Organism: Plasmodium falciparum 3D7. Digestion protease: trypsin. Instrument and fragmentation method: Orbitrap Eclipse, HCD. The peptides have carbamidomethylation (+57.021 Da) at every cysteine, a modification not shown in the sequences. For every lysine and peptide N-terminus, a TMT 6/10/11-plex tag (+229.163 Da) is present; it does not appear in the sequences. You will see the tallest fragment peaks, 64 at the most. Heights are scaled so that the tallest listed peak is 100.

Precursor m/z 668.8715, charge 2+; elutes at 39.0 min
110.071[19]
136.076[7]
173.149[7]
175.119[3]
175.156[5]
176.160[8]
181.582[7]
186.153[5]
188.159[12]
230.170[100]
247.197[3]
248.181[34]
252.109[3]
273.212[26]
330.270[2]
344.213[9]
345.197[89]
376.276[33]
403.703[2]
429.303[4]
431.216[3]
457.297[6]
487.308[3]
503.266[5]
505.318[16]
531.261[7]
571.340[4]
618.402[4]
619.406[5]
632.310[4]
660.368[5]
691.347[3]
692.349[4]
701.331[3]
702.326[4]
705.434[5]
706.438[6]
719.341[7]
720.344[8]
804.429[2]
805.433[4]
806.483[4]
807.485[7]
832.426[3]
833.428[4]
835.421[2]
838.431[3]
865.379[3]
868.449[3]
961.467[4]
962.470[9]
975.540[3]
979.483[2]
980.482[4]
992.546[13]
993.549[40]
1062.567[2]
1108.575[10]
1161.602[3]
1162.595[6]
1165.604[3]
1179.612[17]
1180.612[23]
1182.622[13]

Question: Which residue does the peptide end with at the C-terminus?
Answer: K = lysine.

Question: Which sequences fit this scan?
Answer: N(+0.98)GETSIEK (prob. 99%)

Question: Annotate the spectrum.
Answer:
230.170	cleaved tag
344.213	y4-18^2
345.197	b1
376.276	y1
431.216	internal-ETSI
487.308	y2-18
503.266	a3
505.318	y2
531.261	b3
618.402	y3
632.310	b4
691.347	a5
701.331	b5-18
705.434	y4
719.341	b5
804.429	a6
806.483	y5
832.426	b6
961.467	b7
992.546	y7